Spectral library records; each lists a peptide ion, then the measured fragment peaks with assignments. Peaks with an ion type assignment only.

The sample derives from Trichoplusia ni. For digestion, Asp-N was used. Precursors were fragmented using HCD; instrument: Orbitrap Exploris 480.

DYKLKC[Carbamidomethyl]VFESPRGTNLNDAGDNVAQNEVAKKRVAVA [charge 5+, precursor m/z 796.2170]
120.081, 7 F immonium
230.078, 8 ND internal
251.103, 14 a2
279.098, 8 b2
454.240, 6 b7(2+)
515.332, 8 y5
520.279, 9 b4
592.859, 6 y11(2+)
599.302, 14 b15(3+)
643.426, 9 y6
647.885, 14 y12-H2O(2+)
648.381, 15 b5
656.889, 23 y12(2+)
675.010, 11 b17(3+)
675.344, 17 b17(3+) 13C
692.407, 91 y13(2+)
713.349, 37 b18(3+)
741.942, 26 y14(2+)
771.526, 6 y7
798.963, 28 y15(2+)
841.419, 8 b14(2+)
842.562, 12 y8
856.479, 16 y16(2+)
865.419, 7 b23(3+)
876.479, 16 y17-NH3(2+)
884.987, 100 y17(2+)
898.444, 53 b15(2+)
907.472, 7 b7
920.505, 27 y18(2+)
941.624, 11 y9
954.987, 35 b16(2+)
969.497, 7 y19-NH3(2+)
975.169, 7 y28(3+)
978.019, 23 y19(2+)
1012.008, 13 b17(2+)
1026.537, 7 y20-NH3(2+)
1035.048, 8 y20(2+)
1035.544, 11 y20(2+) 13C
1061.011, 11 b18-NH3(2+)
1069.520, 27 b18(2+)
1184.710, 8 y11
1248.092, 9 b22(2+)
1312.772, 7 y12
Confidence: 90%